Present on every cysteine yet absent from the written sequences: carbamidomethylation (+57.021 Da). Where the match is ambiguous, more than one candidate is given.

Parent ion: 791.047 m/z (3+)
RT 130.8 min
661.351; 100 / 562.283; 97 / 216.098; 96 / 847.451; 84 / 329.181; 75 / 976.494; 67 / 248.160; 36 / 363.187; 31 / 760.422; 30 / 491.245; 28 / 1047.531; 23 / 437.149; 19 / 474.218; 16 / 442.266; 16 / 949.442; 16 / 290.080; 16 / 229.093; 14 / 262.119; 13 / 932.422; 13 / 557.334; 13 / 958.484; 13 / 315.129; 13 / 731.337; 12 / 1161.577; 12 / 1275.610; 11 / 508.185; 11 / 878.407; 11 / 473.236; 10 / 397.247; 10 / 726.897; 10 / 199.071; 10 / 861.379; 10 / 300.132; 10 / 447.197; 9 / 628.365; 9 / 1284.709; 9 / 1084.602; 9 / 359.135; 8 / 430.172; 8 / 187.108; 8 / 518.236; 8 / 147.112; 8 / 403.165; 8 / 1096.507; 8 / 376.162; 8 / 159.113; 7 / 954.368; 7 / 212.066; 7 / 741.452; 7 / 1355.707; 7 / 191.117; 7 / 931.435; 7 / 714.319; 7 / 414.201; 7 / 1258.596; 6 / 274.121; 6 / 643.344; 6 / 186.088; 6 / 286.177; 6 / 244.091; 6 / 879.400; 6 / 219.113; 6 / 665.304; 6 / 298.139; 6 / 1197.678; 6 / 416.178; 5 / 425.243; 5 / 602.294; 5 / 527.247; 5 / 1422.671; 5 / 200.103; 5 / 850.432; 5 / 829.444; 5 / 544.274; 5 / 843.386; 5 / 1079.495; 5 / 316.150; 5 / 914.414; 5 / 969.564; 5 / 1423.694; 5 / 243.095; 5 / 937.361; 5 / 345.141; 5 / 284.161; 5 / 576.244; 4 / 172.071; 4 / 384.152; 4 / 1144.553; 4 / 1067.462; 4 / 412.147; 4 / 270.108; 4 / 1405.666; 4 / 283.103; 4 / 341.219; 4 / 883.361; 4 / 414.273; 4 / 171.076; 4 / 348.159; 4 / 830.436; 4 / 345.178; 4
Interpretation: TNLLCEFAFNNAESVVAQDTK, 99%
Modifications: only the fixed ones | Formula: C102H159N27O36S | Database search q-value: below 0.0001 | Organism: Bdellovibrio bacteriovorus | Measured neutral mass: 2370.119 Da | Order taken from the database: T1-N2
Assigned peaks:
- y1, 147.112
- int(SV-28), 159.113
- int(NA), 186.088
- int(SV), 187.108
- int(FA-28), 191.117
- b2-17, 199.071
- int(AQ), 200.103
- b2, 216.098
- int(FA), 219.113
- int(NN), 229.093
- int(QD), 244.091
- y2, 248.160
- int(FN), 262.119
- int(LC), 274.121
- int(SVV), 286.177
- int(CE), 290.080
- int(ESV-18), 298.139
- int(NNA), 300.132
- int(NAE), 315.129
- int(ESV), 316.150
- b3, 329.181
- int(NLL), 341.219
- int(QDT), 345.141
- y3-18, 345.178
- y3, 363.187
- int(FNN), 376.162
- int(LCE), 403.165
- int(VAQD), 414.201
- a4, 414.273
- int(AQDT), 416.178
- b4-17, 425.243
- int(CEF), 437.149
- b4, 442.266
- int(AFNN), 447.197
- y4-18, 473.236
- y4-17, 474.218
- y4, 491.245
- int(CEFA), 508.185
- y5-18, 544.274
- y5, 562.283
- b5, 602.294
- y6-18, 643.344
- y6, 661.351
- b6, 731.337
- y7, 760.422
- y8-18, 829.444
- y8, 847.451
- b7-17, 861.379
- b7, 878.407
- b8-18, 931.435
- b8-17, 932.422
- b8, 949.442
- y9-18, 958.484
- y9, 976.494
- y10, 1047.531
- b9-17, 1079.495
- b9, 1096.507
- y11-17, 1144.553
- y11, 1161.577
- y12-17, 1258.596
- y12, 1275.610
- y13-17, 1405.666

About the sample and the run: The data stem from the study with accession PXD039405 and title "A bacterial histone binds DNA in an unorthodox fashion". The sample: organism: Bdellovibrio bacteriovorus; material: cells; extract: whole cell extract; method: Q Exactive, HCD, 120 min gradient. The digesting enzyme was trypsin. Fragmentation type: HCD.